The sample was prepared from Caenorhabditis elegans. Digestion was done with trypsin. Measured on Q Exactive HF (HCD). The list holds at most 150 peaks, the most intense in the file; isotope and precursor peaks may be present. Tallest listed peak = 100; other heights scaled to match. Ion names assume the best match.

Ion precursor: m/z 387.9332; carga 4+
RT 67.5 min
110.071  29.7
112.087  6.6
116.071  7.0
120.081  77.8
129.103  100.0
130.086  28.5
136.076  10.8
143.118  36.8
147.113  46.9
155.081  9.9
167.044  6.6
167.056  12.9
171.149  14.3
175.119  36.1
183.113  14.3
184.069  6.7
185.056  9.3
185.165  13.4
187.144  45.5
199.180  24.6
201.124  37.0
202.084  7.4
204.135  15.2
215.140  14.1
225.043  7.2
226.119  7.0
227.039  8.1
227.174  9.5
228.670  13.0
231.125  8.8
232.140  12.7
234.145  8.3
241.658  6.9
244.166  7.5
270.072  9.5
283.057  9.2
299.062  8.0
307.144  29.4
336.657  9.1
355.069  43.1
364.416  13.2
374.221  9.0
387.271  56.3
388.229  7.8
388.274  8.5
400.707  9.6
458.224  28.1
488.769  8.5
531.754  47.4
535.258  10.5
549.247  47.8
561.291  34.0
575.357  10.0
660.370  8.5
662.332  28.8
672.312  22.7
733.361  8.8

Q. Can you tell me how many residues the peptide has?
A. It has 13 residues.

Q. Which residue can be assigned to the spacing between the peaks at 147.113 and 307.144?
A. Subtraction gives 160.031, which matches the residue mass of cysteine (C) with carbamidomethylation (160.031).

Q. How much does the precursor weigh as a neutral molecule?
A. 1547.704 Da, obtained as 4 × (m/z − 1.00728).

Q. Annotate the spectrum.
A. 129.103 is y(1)-H2O, 120.081 is immonium F, 531.754 is y(8)^2, 147.113 is y(1), 110.071 is immonium H, 307.144 is y(2), 130.086 is y(1)-NH3, 458.224 is y(7)^2, 672.312 is y(5), 535.258 is y(4), 400.707 is y(6)^2, 336.657 is y(5)^2, 202.084 is a(2)

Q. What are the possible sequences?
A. {"NDSGIFDKHEVC(cam)K": 0.99}

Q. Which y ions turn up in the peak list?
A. y1, y2, y4, y5, y6, y7 and y8.

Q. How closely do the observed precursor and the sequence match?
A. With a calculated m/z of 387.9332, the error comes to -0.1 ppm.